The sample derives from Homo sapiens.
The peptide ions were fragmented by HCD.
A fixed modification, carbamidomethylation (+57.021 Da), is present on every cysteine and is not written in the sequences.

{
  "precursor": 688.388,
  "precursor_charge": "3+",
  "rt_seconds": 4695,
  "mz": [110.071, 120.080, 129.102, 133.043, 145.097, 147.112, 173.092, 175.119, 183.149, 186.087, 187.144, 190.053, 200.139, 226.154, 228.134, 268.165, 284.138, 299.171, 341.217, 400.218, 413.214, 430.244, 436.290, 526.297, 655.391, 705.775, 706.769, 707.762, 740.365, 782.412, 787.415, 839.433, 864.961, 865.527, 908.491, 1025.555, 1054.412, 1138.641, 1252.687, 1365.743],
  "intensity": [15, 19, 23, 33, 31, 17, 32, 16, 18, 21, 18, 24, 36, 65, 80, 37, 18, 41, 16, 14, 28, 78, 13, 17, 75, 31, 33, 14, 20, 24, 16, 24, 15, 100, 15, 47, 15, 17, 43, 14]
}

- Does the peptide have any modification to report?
  No.

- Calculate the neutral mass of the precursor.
  Multiplying (m/z − 1.00728) by 3 gives a neutral mass of 2062.142 Da.

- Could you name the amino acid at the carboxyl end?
  K = lysine.

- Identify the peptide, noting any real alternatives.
  * ATLNLNAINLCPLPKPWK [0.99]

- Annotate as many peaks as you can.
  m/z 129.102: y1-H2O
m/z 133.043: Imm-C(cam)
m/z 145.097: a2
m/z 147.112: y1
m/z 173.092: b2
m/z 186.087: int NA
m/z 200.139: int LN-CO
m/z 226.154: int PK
m/z 228.134: int LN
m/z 268.165: b3-H2O
m/z 284.138: int PW
m/z 299.171: int LNA
m/z 341.217: int LNL
m/z 400.218: b4
m/z 413.214: y3-NH3
m/z 430.244: y3
m/z 436.290: int PLPK
m/z 655.391: y5
m/z 865.527: y7
m/z 1025.555: y8
m/z 1138.641: y9
m/z 1252.687: y10

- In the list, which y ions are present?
  y1, y3, y5, y7, y8, y9 and y10.

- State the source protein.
  Fructose-bisphosphate aldolase B (ALDOB, P05062), residues 280 to 297.